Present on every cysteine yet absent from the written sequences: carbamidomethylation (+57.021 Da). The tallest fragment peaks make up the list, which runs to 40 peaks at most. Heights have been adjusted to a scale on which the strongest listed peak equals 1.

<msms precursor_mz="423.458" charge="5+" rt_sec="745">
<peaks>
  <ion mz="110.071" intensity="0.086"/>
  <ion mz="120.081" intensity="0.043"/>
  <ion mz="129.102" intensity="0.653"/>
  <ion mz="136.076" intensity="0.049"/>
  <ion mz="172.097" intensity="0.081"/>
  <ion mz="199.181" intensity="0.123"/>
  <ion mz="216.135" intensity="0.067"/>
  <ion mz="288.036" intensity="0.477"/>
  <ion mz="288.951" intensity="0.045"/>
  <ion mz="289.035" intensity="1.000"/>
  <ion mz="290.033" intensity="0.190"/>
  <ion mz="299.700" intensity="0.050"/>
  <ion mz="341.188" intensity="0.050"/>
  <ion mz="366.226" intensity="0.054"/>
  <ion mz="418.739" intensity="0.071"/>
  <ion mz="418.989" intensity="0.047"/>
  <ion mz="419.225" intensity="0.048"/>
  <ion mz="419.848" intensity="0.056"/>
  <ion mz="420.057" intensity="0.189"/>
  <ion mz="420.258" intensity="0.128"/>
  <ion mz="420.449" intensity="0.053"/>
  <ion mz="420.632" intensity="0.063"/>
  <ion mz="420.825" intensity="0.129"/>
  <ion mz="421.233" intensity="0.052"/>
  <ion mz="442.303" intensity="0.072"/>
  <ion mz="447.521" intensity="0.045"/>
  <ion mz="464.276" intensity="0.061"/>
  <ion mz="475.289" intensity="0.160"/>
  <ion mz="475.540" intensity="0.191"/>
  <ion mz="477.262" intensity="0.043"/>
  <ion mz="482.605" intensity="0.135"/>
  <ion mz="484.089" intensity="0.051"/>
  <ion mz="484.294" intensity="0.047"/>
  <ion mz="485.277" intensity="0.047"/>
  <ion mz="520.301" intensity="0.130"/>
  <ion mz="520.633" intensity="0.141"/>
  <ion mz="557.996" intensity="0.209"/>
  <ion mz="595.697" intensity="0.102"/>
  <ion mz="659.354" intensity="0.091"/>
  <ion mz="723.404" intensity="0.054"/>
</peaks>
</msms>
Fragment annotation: [(110.071, "imm H"), (129.102, "y1-H2O+"), (136.076, "imm Y"), (216.135, "b2+"), (341.188, "y5++"), (420.057, "parent-NH3^5"), (420.258, "parent-NH3^5 iso1"), (442.303, "b4+"), (482.605, "y12+++"), (520.301, "y13+++"), (520.633, "y13+++ iso1"), (557.996, "y14+++"), (659.354, "y11++"), (723.404, "y12++")]
Leading candidate: SKIIIIKKGHAKDSQRYK
Conf.: fairly high
Chemical formula: C95H165N29O25
Monoisotopic mass: 2112.2531 Da
Intensity explained: 38%
Bonds covered: 6 of 17
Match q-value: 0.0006
Source protein: Insulin-like growth factor-binding protein 3 (IGFBP3, P17936)
Residues: 170-187
Protein's organism: Homo sapiens

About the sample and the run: Organism(s): Homo sapiens. Human ileum-derived organoids with doxycycline-inducible NEUROG3 were differentiated into enteroendocrine cells to study prohormone processing. CRISPR-Cas9 knockouts of hormone-processing proteases (PCSK1, PCSK2, PCSK1/PCSK2, CPE, CPB1 and others) were compared with parental and wild-type sibling clones by peptidomics of intracellular lysates and stimulated secretomes, in technical triplicates. Sample conditions: genotype: CPE knockout. No protease step here; the peptides were measured undigested. The peptides were measured on Orbitrap Exploris 480.